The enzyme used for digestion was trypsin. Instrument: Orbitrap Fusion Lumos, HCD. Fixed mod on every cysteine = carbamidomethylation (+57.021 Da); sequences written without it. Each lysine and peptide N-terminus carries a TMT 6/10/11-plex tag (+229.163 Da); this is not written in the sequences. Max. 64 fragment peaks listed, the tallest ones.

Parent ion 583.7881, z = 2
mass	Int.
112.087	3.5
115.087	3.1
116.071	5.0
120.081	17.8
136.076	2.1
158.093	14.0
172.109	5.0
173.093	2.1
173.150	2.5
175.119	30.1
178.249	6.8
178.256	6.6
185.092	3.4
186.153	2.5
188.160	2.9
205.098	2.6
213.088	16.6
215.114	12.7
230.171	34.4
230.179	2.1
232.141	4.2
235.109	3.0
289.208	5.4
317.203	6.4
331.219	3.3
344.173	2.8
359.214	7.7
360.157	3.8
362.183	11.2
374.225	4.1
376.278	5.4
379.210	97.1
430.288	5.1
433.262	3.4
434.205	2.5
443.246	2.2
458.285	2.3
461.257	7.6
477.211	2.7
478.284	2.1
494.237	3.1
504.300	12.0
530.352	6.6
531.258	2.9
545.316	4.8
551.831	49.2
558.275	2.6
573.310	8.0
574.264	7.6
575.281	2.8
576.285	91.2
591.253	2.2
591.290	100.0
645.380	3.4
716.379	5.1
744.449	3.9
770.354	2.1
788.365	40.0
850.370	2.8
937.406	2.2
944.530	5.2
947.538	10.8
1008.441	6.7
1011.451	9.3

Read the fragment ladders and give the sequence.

The precursor sits at m/z 583.7881 with charge 2+, so the neutral mass is 1165.562 Da.

Reading from the C-terminal end, the y series starts at water plus a proton (19.018):
y1 175.119: +156.101 = R
y2 232.141: +57.022 = G
y3 379.210: +147.069 = F
y4 494.237: +115.027 = D
y5 591.290: +97.053 = P
y? 850.370: +259.080 = perhaps C(+57.02) + V, or M + Q (order unknown)
Intact peptide (MH+) less the final y ion: 316.20 = S with the terminal +229.16

b ladder as read from the N-terminus, with a proton (1.007) as the base:
b1 317.203: +316.196 = S with the terminal +229.16
b2 374.225: +57.022 = G
b3 461.257: +87.032 = S
b4 576.285: +115.028 = D
b6 788.365: +212.080 = perhaps D + P (order unknown)
Interval from the last b ion to the full peptide (MH+ less H2O): 360.19 = a gap (residues unknown)

The sequence assigned to this spectrum is SGSDPDFGR, and its computed mass is 1165.557 Da.

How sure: almost certain, 99%
Fragment ions: 175.119 y1, 232.141 y2, 379.210 y3, 494.237 y4, 591.290 y5, 850.370 y8, 317.203 b1, 374.225 b2, 461.257 b3, 576.285 b4, 788.365 b6, 158.093 y1-17, 215.114 y2-17, 362.183 y3-17, 477.211 y4-17, 574.264 y5-17, 443.246 b3-18, 558.275 b4-18, 770.354 b6-18, 289.208 a1, 433.262 a3, 185.092 int. DP-28, 205.098 int. FG, 213.088 int. DP, 360.157 int. PDF, 112.087 Imm-R-17, 120.081 Imm-F, 230.171 cleaved tag